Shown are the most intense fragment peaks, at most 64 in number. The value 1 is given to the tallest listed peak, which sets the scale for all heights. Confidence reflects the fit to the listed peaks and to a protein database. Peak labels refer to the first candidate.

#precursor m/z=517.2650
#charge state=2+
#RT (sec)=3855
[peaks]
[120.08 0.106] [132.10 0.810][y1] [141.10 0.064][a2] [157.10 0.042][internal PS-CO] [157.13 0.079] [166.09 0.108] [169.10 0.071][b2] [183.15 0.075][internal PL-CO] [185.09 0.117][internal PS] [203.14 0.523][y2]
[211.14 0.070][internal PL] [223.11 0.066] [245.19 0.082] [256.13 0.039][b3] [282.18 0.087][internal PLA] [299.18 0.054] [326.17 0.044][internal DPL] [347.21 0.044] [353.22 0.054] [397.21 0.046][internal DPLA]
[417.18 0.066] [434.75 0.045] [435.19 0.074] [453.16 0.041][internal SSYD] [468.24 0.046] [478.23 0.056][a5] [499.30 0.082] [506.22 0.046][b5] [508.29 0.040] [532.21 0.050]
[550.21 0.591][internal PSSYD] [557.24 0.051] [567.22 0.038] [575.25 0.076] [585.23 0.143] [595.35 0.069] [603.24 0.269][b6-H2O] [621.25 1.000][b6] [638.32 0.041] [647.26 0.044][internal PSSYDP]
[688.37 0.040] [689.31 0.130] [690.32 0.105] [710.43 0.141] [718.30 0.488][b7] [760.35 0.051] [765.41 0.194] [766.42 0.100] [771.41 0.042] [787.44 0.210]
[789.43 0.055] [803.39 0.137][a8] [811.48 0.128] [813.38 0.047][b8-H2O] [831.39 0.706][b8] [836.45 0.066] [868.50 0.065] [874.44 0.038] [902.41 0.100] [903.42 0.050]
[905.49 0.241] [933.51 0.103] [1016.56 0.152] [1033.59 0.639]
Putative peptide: APSSYDPLAL
Estimated probability: 99%
Mods: none
Molecular formula: C47H72N10O16
Calculated mass: 1032.5128 Da
Error: +2.6 ppm
Intensity explained: 57%
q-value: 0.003
Source protein: Serine/threonine-protein kinase SIK2 (SIK2, Q9H0K1)
Species: Homo sapiens

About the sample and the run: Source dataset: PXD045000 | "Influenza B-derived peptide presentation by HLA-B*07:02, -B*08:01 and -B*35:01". The biological material was derived from Homo sapiens. Enzyme: none (no digestion step). Instrument = Q Exactive.